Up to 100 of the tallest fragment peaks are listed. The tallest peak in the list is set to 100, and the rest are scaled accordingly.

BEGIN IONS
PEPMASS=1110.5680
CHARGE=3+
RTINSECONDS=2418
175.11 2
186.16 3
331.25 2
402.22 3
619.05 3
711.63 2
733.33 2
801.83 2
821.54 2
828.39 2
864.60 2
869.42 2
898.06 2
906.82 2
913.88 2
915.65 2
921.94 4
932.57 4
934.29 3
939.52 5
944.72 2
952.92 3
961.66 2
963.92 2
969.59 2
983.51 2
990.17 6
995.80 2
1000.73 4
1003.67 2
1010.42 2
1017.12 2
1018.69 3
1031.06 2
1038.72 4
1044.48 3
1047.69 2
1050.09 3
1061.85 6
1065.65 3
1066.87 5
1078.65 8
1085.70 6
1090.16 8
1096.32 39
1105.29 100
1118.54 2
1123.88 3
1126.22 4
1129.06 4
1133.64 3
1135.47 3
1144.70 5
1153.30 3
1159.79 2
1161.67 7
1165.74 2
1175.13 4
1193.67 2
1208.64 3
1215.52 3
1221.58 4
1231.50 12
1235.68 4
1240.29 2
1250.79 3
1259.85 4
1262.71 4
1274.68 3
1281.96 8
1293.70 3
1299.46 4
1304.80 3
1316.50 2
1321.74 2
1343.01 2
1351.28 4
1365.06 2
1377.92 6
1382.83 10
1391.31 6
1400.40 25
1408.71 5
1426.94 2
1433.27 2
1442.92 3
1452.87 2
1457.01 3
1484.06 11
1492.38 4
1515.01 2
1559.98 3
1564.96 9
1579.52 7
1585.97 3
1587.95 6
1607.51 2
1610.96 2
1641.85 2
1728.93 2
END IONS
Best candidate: MAQAIPRTPVPSPVRSASGQHTQAQSAQSGQR
Match probability: 99%
Modified residues: none
Elemental formula: C137H229N49O46S
Calculated monoisotopic mass: 3328.6807 Da
Error: +0.4 ppm
Matched intensity: 13%
Backbone bonds with an ion: 12 of 31
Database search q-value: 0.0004
Protein's organism: Pogona vitticeps
Precursor neutral mass: 3328.682 Da
Order not fixed by the main ion series: M1-Q3, I5-R7, P9-V10, P11-R15, A17-S18, Q20-H21, T22-Q23, A24-Q25, S26-R32
Identified fragments:
ion	m/z
b3	331.25
b4	402.22
b8	869.42
y9	932.57
b10-H2O	1047.69
b10	1065.65
y11	1161.67
y24++	1231.50
y25++	1281.96
b25++	1299.46
y13	1426.94
y14	1484.06
y16	1641.85
y17	1728.93

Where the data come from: Species sampled: Pogona vitticeps. The protein sample was treated with trypsin for digestion. Instrument: Orbitrap Fusion Lumos. Fragment masses are of low resolution, good to about 0.5 m/z.